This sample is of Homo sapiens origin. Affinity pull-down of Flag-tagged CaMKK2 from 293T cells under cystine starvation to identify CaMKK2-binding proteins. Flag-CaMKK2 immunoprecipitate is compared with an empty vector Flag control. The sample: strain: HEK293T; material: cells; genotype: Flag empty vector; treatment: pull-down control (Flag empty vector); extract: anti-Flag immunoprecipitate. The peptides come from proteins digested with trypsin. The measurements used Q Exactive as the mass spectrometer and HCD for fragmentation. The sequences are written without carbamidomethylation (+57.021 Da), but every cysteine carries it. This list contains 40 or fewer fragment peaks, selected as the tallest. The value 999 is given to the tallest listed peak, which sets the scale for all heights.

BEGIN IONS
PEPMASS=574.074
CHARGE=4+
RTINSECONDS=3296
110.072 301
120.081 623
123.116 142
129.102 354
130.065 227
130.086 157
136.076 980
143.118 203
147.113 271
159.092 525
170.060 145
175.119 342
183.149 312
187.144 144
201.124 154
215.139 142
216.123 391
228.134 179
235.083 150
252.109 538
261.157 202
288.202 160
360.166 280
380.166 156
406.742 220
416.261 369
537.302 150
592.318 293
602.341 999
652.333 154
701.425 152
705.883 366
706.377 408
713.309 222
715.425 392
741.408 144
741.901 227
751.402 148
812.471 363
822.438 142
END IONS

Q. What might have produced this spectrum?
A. NHQLNVVIHQLNAPLWQIR, 99%

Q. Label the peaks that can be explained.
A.
immonium H: 110.07
immonium W: 159.09
y1: 175.12
int. LN: 228.13
b2-NH3: 235.08
b2: 252.11
y2: 288.20
b3: 380.17
y6++: 406.74
y3: 416.26
b10++: 592.32
y4: 602.34
b12++: 705.88
y5: 715.43
b13++: 741.41
y6: 812.47